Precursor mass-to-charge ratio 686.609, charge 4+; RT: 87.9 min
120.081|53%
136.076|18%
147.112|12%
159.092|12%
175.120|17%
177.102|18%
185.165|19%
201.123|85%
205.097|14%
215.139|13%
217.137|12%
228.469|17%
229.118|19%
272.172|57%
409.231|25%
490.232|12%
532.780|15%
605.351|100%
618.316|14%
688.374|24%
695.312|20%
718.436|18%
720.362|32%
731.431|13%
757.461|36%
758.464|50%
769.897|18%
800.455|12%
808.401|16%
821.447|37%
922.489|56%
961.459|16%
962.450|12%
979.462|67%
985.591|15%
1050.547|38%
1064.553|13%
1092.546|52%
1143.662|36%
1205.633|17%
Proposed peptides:
1. ELWHEINGLLVGFGQQTCLPVHPR (very high)
Formula: C125H191N35O33S | Theoretical neutral mass: 2742.4064 Da | Intensity explained: 66% | Protein: Endonuclease III-like protein 1 (NTHL1, P78549) | Organism: Homo sapiens | Neutral mass: 2742.407 Da
Ion assignments: y5+ 605.351, b8+ 979.462, y2+ 272.172, y8+ 922.489, F immonium 120.081, b9+ 1092.546, y9+ 1050.547, y7+ 821.447, y13++ 720.362, y3+ 409.231, b5+ 695.312, y6+ 718.436, internal GF-CO 177.102, y14++ 769.897, y1+ 175.120, b10+ 1205.633, b8-H2O+ 961.459, b6+ 808.401, y11++ 618.316, internal GF 205.097, a2+ 215.139, a9+ 1064.553, W immonium 159.092, b8-NH3+ 962.450, b8++ 490.232

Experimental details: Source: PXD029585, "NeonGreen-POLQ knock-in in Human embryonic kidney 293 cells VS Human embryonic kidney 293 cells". In terms of species, the sample is from Homo sapiens. The sample: strain: HEK-293T; material: nuclear extract; extract: mNeonGreen-Trap immunoprecipitation. Enzyme used for proteolysis: trypsin. MS2 spectra: HCD, acquired on Orbitrap Exploris 480.